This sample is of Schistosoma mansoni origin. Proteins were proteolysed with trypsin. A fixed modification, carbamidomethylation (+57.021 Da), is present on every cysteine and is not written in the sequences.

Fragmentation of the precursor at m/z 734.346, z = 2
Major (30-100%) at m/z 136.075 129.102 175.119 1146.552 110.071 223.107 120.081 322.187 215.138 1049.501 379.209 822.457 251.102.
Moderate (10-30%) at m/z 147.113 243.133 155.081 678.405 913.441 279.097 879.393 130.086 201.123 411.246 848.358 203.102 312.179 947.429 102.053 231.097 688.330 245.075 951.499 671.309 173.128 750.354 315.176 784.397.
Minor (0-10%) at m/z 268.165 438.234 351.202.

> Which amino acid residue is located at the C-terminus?
Arginine, written R.

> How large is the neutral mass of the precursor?
From (m/z − 1.00728) × 2 we get 1466.677 Da.

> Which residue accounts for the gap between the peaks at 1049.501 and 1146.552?
The gap is 97.051, which matches proline (P), residue mass 97.053.

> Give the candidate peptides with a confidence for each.
SYAPGLEQQDGFR
ID confidence: confident

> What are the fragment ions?
y1: 175.119
y2: 322.187
y3: 379.209
y6: 750.354
y7: 879.393
y9: 1049.501
y10: 1146.552
b2: 251.102
a2: 223.107
internal PG: 155.081
internal LE-CO: 215.138
internal LE: 243.133
internal PGL: 268.165
imm E: 102.053
imm F: 120.081
imm Y: 136.075

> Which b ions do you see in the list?
b2.

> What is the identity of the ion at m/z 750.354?
At m/z 750.354 the ion is y6, which denotes the last 6 residues (QQDGFR), charge 1+.